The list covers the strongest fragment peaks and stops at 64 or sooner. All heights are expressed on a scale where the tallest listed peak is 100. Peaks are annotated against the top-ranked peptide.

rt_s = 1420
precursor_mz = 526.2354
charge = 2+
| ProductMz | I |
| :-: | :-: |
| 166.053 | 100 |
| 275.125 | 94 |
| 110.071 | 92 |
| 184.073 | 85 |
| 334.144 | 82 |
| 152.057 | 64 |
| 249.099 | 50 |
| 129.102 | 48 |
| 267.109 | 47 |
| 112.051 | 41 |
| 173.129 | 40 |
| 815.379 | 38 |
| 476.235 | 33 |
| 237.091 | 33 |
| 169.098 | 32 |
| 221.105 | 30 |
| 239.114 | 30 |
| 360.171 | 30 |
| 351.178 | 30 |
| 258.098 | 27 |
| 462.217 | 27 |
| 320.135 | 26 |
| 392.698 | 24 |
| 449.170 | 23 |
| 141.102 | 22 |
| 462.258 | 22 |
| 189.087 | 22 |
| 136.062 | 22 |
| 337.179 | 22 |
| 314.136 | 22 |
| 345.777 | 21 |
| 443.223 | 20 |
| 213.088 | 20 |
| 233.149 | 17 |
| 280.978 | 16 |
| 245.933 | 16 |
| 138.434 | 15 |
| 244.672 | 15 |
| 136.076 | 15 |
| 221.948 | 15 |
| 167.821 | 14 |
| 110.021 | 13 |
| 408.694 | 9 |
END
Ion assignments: 166.053 y1, 275.125 b2, 110.071 immonium H, 334.144 y3, 815.379 b7, 237.091 y2, 449.170 y4
Best hit: HHTQVDPAM[+15.9949] [0.99]
Precursor error: +0.9 ppm
Explained intensity: 32%
Precursor neutral mass: 1050.456 Da
Residues whose order the peaks leave open: T3-V5

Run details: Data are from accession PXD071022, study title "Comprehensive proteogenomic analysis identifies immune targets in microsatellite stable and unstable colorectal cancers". Biological source: Homo sapiens. Sample conditions: material: primary tumor tissue (colon); clinical group: colorectal adenocarcinoma; extract: HLA class I peptides (W6/32 immunoprecipitation). The peptides went into the measurement without being digested by a protease. MS instrument: Orbitrap Ascend.